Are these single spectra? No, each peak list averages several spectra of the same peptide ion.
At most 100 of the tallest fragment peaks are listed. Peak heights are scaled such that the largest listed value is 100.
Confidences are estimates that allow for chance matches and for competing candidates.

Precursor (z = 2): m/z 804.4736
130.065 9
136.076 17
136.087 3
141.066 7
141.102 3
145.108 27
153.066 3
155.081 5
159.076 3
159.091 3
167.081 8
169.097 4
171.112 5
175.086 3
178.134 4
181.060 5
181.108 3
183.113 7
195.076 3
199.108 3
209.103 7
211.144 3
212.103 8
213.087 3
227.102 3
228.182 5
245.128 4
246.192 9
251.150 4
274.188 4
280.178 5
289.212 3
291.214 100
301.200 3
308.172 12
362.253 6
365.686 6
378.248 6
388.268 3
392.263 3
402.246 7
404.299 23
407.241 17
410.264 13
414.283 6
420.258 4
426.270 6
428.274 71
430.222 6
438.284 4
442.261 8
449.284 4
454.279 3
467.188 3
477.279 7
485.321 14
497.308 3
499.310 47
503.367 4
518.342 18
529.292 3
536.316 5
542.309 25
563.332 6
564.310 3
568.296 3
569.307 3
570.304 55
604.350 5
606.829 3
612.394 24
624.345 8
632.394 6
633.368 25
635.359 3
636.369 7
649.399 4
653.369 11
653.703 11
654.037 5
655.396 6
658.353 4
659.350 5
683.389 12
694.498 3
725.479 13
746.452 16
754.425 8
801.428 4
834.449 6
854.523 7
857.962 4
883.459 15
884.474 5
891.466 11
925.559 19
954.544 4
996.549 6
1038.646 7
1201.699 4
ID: [iTRAQ4plex]-YVYIAELLAHK[iTRAQ4plex], firm
PTMs: an iTRAQ 4-plex tag on the N-terminus and an iTRAQ 4-plex tag on K11
Monoisotopic mass: 1606.9326 Da
Bond coverage: 10 of 10
Fragment ions:
  136.076 imm Y
  145.108 intact tag
  181.108 int. AH-CO
  209.103 int. AH
  274.188 y_1-NH3
  280.178 a_1
  291.214 y_1
  308.172 b_1
  407.241 b_2
  410.264 y_2-H2O
  428.274 y_2
  454.279 y_7-H2O 2+
  499.310 y_3
  542.309 a_3
  570.304 b_3
  612.394 y_4
  655.396 a_4
  683.389 b_4
  725.479 y_5
  754.425 b_5
  854.523 y_6
  883.459 b_6
  884.474 b_6 13C
  925.559 y_7
  996.549 b_7
  1038.646 y_8
  1201.699 y_9

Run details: The sample was sourced from Plasmodium falciparum. Tandem mass spectra were obtained by HCD.